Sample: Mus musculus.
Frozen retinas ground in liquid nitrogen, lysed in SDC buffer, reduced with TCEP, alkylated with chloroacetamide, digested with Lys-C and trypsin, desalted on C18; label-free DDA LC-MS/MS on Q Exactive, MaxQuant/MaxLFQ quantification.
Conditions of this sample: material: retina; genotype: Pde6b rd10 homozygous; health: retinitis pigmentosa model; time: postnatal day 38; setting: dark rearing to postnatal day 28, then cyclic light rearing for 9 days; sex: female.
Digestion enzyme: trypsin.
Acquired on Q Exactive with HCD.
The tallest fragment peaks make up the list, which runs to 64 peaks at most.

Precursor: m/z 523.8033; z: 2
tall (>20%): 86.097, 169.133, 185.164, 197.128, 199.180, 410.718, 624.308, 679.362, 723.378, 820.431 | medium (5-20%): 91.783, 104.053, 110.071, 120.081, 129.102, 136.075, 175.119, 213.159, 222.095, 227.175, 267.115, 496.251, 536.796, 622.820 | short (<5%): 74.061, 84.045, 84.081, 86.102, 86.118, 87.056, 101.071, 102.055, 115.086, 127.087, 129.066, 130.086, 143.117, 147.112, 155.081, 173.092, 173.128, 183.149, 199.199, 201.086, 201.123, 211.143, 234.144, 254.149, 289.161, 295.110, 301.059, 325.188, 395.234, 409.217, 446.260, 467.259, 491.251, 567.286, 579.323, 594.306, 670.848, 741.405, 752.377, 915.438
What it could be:
1) ILPVGASSFR, confident, 99%
Mods: none; Calculated monoisotopic mass: 1045.5920 Da; Share of listed intensity explained: 69%; Bonds covered: 8 of 9; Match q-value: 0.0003; Measured neutral mass: 1045.592 Da; Specificity: one end was not made by the enzyme
Fragment annotation:
86.097 → imm L/I
624.308 → y6
169.133 → int PV-CO
410.718 → y8++
199.180 → a2
197.128 → int PV
820.431 → y8
723.378 → y7
227.175 → b2
120.081 → imm F
175.119 → y1
496.251 → y4
254.149 → int PVG
567.286 → y5
183.149 → int LP-CO
129.066 → int GA
325.188 → int PVGA
211.143 → int LP
101.071 → int GA-CO
409.217 → y3
467.259 → y9++